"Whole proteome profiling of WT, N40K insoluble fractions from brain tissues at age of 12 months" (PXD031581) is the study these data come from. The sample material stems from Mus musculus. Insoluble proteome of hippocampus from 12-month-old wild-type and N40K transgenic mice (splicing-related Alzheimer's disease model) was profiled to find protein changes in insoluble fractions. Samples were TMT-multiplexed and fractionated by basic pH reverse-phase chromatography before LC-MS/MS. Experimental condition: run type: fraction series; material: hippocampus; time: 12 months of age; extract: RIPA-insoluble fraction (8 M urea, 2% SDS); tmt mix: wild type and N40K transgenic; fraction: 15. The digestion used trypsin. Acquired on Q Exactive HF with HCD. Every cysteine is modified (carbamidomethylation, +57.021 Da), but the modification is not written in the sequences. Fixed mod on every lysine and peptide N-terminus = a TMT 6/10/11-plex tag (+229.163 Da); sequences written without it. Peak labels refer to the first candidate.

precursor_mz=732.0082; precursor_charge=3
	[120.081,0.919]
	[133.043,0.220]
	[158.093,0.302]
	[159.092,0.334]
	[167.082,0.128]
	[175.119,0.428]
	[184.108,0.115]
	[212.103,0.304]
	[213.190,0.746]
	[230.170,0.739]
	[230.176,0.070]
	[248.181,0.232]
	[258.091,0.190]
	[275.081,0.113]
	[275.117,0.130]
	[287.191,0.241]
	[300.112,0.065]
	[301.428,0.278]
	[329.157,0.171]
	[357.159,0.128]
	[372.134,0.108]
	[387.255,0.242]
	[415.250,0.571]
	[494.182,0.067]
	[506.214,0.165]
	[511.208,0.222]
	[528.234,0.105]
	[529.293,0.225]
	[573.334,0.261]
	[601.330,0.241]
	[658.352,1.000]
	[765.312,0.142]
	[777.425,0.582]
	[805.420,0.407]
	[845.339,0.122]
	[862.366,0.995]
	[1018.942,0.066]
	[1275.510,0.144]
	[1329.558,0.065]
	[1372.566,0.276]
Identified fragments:
- 175.119: y1 +R
- 506.214: y4 +CNG
- 765.312: y6 +CV
- 862.366: y7 +P
- 287.191: b1 +G
- 415.250: b2 +Q
- 601.330: b3 +W
- 658.352: b4 +G
- 805.420: b5 +F
- 158.093: y1-NH3
- 329.157: y3-NH3
- 845.339: y7-NH3
- 1275.510: y10-NH3
- 1372.566: y11-NH3
- 387.255: a2
- 573.334: a3
- 777.425: a5
- 184.108: internal-PN-CO
- 212.103: internal-PN
- 258.091: internal-PC
- 275.081: internal-NC
- 357.159: internal-PCV
- 372.134: internal-PNC
- 528.234: internal-PNCR
- 120.081: immonium F
- 133.043: immonium C(cam)
- 159.092: immonium W
- 230.170: tag ion
Plausible peptides:
1) GQWGFPNCRPCVCNGR 99%
Modified residues: only the fixed ones | Calculated mass: 2192.9982 Da | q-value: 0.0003 | Source protein: Laminin subunit beta-2 (Lamb2, Q61292) | Neutral mass: 2193.003 Da | Stretches of unproven order: P6-R9, C11-V12, C13-G15